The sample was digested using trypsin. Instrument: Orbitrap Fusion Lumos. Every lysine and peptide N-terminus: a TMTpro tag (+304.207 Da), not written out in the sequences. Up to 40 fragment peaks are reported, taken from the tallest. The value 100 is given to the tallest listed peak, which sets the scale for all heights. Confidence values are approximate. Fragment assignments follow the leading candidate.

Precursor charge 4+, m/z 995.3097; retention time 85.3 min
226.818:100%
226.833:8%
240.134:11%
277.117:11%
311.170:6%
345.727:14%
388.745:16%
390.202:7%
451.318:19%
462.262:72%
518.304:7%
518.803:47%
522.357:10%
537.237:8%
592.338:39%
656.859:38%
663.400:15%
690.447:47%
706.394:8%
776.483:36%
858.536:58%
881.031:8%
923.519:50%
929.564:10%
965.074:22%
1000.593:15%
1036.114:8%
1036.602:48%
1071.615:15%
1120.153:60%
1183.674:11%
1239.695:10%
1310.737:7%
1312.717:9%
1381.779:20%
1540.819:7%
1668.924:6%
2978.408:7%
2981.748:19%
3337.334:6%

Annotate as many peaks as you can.
y1 451.318; y2 522.357; y4 690.447; y4++ 345.727; y6 858.536; y7 929.564; y12++ 881.031; y14++ 965.074; y16++ 1036.114; y17++ 1071.615; y18++ 1120.153; b4 663.400; b5 776.483; b6 923.519; b7 1036.602; b8 1183.674; b9 1312.717; b11 1540.819; y10-NH3++ 592.338; y11-H2O 1310.737; AAP internal 240.134; FE internal 277.117; AAPA internal 311.170; IFE internal 390.202; M[Oxidation]IFE internal 537.237

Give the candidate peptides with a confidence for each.
TGSLIM[Oxidation]IFEVEGAAPAAAPAKQEAAAPAPAAK
Confidence: 99%

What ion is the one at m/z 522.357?
Assignment for m/z 522.357: y2, i.e. the last 2 residues (AK), charge 1+.

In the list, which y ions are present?
y1, y2, y4, y6, y7, y12, y14, y16, y17 and y18.

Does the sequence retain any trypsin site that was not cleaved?
Missed cleavages: 1; C-terminal to K21.

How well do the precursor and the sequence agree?
The theoretical value, m/z 995.3102, yields a relative error of -0.5 ppm.